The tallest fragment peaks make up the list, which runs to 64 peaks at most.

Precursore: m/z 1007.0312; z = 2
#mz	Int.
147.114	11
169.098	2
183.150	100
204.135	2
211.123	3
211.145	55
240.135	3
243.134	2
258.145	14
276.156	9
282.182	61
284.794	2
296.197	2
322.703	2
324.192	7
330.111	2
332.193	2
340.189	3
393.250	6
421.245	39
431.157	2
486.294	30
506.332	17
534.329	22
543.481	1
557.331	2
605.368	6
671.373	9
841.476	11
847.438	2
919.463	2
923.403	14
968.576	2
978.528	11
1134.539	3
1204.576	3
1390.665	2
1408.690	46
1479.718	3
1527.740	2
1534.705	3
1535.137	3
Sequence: (-17.03)-QLVPLAPSMDHGLGGAPIEK
Probability: 99%
Alternatives: none in contention
Elemental formula: C90H145N23O27S | Monoisotopic mass: 2012.0401 Da | Share of listed intensity explained: 90% | Cleavages seen: 11 of 19 | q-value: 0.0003 | From protein: non-specific serine/threonine protein kinase (SMACR_02237, A0A8S8ZFS3) | Location: 680-699 | Residues whose order the peaks leave open: Q1-V3, P7-D10, G12-L13, P17-I18
Ions assigned: 147.114: y1, 169.098: internal AP, 183.150: internal PL-CO, 211.145: internal PL, 243.134: internal IE, 258.145: y2-H2O, 276.156: y2, 282.182: internal PLA, 296.197: a3, 324.192: b3, 340.189: internal PIE, 393.250: a4, 421.245: b4, 431.157: internal PSMD, 486.294: y4, 506.332: a5, 534.329: b5, 557.331: y5, 605.368: b6, 671.373: y7, 841.476: y9, 978.528: y10, 1390.665: y14-H2O, 1408.690: y14, 1479.718: y15

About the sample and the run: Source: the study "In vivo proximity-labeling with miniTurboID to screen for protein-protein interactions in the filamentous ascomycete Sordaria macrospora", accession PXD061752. The specimen is from Sordaria macrospora. The sample: material: mycelium, biotin affinity-enriched proteins; medium: Biomalt maize medium. Enzyme: trypsin. Which instrument? Q Exactive HF. Peaks come from MaxQuant's processed lists, in which most multiply charged fragments are given as 1+.